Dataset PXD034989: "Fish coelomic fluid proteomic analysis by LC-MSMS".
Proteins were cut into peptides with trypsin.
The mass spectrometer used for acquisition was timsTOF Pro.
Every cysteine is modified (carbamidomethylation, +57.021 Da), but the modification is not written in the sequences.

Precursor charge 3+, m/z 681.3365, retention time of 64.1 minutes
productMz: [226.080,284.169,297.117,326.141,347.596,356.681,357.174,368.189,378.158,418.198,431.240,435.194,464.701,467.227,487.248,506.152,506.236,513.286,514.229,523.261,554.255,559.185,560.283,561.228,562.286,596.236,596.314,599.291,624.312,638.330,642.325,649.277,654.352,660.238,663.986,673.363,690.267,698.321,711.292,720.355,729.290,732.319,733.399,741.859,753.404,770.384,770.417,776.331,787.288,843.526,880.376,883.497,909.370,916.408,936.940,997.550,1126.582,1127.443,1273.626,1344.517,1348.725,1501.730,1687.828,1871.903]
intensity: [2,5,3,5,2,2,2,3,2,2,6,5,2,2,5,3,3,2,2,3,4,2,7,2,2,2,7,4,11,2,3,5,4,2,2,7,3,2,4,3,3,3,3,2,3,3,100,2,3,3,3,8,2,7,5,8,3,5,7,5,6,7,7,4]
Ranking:
1) GLGQGGALDM(ox)ENIPLEFHK (high)
Molecular formula: C89H140N24O29S; Calculated monoisotopic mass: 2040.9939 Da; Mass error: -3.0 ppm; Intensity explained: 57%; Bonds covered: 12 of 18; Neutral mass: 2040.988 Da; Residues whose order the peaks leave open: G1-L2, G3-A7, H18-K19
Peak assignments:
* 284.17 = y(2)
* 357.17 = int. ENI
* 431.24 = y(3)
* 506.15 = int. DM(ox)EN
* 523.26 = b(7)-H2O
* 560.28 = y(4)
* 624.31 = int. PLEFH
* 654.35 = b(8)
* 673.36 = y(5)
* 753.40 = y(6)-NH3
* 770.42 = y(6)
* 883.50 = y(7)
* 916.41 = b(10)
* 997.55 = y(8)
* 1126.58 = y(9)
* 1273.63 = y(10)
* 1501.73 = y(12)
* 1871.90 = y(17)